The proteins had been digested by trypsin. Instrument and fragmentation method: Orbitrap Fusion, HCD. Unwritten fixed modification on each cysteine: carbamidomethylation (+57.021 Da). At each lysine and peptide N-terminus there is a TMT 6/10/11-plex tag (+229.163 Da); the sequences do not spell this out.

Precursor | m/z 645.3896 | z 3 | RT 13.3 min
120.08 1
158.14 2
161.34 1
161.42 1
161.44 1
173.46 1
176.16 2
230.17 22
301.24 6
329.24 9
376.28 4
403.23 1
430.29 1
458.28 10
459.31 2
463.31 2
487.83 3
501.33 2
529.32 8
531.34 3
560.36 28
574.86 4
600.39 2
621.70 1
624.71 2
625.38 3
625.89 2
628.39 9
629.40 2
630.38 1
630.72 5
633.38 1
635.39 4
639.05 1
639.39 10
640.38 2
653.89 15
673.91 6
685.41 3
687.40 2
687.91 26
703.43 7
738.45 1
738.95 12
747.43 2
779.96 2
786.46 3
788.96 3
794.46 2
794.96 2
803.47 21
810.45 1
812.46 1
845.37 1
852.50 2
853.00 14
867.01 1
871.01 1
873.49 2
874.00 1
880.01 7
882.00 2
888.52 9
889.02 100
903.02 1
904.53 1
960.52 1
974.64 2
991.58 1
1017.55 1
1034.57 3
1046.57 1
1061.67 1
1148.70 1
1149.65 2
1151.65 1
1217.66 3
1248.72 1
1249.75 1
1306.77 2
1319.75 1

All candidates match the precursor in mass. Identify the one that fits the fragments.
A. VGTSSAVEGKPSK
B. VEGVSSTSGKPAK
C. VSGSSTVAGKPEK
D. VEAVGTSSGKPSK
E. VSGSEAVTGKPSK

Answer: D

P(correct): 0.99
Ions assigned: y(3) = 560.36 | b(10)++ = 687.91 | tag ion = 230.17 | y(12)++ = 803.47 | y(9)++ = 653.89 | y(11)++ = 738.95 | b(2) = 458.28 | precursor-H2O+++ = 639.39 | b(4) = 628.39 | b(1) = 329.24 | b(3) = 529.32 | y(10)++ = 703.43 | a(1) = 301.24 | y(1) = 376.28 | y(7)++ = 574.86 | y(5)++ = 487.83 | b(6) = 786.46 | y(6)++ = 531.34 | b(5) = 685.41 | y(8)++ = 625.38 | y(12)-H2O++ = 794.46 | y(9) = 1306.77 | b(7) = 873.49 | y(4)++ = 459.31 | a(3) = 501.33 | y(5) = 974.64 | y(12)-NH3++ = 794.96 | a(4) = 600.39 | b(12)++ = 779.96 | y(2) = 463.31 | y(6) = 1061.67 | y(7) = 1148.70 | y(8) = 1249.75 | a(2) = 430.29 | b(8) = 960.52 | b(9) = 1017.55